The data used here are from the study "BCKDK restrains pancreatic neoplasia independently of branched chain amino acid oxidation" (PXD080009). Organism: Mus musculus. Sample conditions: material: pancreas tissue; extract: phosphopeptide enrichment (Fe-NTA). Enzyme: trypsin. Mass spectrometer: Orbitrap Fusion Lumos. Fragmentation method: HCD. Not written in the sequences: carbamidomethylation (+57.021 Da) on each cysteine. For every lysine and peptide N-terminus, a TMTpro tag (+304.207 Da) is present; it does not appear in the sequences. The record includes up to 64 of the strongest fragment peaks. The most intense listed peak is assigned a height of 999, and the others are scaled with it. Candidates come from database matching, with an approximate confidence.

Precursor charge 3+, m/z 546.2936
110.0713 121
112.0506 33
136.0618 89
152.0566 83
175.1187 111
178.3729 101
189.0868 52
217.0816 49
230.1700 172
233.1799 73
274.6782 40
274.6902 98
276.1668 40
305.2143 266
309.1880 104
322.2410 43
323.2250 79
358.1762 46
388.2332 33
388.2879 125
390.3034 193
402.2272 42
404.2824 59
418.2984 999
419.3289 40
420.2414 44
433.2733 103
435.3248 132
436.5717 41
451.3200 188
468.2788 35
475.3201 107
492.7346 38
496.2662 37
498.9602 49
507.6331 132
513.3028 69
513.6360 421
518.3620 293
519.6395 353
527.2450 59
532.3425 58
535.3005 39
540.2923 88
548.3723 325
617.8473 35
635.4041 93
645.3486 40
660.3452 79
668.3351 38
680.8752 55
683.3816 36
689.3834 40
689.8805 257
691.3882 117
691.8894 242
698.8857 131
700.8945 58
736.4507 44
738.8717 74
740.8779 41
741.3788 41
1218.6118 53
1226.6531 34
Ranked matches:
  SRS(+79.97)WTSPK	medium, 70%
  S(+79.97)RSWTSPK	very low, 25%
Observed mass: 1635.859 Da
Annotated peaks (best match): y1 at 451.3200, y2 at 548.3723, y2++ at 274.6902, y3 at 635.4041, y4 at 736.4507, b2++ at 274.6782, b3++ at 358.1762, b3-H3PO4++ at 309.1880, b4-H3PO4++ at 402.2272, b5-H2O++ at 492.7346, b6-H3PO4++ at 496.2662, p-H3PO4+++ at 513.6360, p-H2O+++ at 540.2923, whole tag at 305.2143